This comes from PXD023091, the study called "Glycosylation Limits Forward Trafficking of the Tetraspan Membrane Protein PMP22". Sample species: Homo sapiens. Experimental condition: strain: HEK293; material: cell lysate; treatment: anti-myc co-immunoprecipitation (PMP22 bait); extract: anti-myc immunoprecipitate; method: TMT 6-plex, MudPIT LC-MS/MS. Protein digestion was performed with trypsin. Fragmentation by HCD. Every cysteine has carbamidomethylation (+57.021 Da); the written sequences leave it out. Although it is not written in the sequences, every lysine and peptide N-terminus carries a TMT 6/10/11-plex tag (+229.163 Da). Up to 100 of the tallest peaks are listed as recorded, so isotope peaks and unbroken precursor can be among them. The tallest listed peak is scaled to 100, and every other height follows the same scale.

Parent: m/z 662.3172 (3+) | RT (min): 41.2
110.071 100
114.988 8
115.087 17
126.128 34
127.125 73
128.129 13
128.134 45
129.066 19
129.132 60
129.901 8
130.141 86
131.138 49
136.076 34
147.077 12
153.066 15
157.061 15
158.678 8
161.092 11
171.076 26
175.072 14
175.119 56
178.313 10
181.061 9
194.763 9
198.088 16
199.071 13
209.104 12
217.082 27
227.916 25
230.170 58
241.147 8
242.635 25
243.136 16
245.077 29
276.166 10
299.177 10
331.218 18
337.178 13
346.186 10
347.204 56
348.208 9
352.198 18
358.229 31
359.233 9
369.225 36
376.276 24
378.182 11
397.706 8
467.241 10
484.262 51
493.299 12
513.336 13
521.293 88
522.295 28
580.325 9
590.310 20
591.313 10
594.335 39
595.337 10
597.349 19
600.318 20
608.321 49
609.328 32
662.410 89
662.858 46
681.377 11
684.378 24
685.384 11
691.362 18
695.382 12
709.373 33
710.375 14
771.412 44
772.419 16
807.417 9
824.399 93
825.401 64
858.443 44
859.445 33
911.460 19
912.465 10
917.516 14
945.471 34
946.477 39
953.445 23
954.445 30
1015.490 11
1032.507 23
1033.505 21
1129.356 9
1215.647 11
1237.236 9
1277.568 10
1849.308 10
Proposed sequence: AGYSTDESSSSSLHATR - confident, 99%
PTMs: only the fixed ones | Formula: C78[13C]4H130N23[15N]O33 | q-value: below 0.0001 | Protein match: RNA-binding protein FXR2 (FXR2, P51116) | Location: 407-423 | Taxon: Homo sapiens | Observed mass: 1983.930 Da | Residues whose order the peaks leave open: A1-G2
Peaks accounted for: 110.071 immonium H, 126.128 reporter, 127.125 reporter, 128.129 reporter, 128.134 reporter, 129.132 reporter, 130.141 reporter, 131.138 reporter, 136.076 immonium Y, 147.077 internal SS-CO, 157.061 internal SS-H2O, 175.072 internal SS, 175.119 y(1)+, 199.071 internal TD-H2O, 209.104 internal HA, 217.082 internal TD, 230.170 cleaved tag, 242.635 y(4)++, 243.136 y(4)++ iso1, 245.077 internal DE, 276.166 y(2)+, 299.177 y(5)++, 347.204 y(3)+, 348.208 y(3)+ iso1, 358.229 b(2)+, 359.233 b(2)+ iso1, 467.241 y(4)-NH3+, 484.262 y(4)+, 493.299 a(3)+, 521.293 b(3)+, 522.295 b(3)+ iso1, 580.325 y(5)-NH3+, 590.310 b(4)-H2O+, 591.313 b(4)-H2O+ iso1, 597.349 y(5)+, 608.321 b(4)+, 609.328 b(4)+ iso1, 681.377 a(5)+, 684.378 y(6)+, 685.384 y(6)+ iso1, 691.362 b(5)-H2O+, 709.373 b(5)+, 710.375 b(5)+ iso1, 771.412 y(7)+, 772.419 y(7)+ iso1, 824.399 b(6)+, 825.401 b(6)+ iso1, 858.443 y(8)+, 859.445 y(8)+ iso1, 945.471 y(9)+, 946.477 y(9)+ iso1, 953.445 b(7)+, 1015.490 y(10)-NH3+, 1032.507 y(10)+, 1033.505 y(10)+ iso1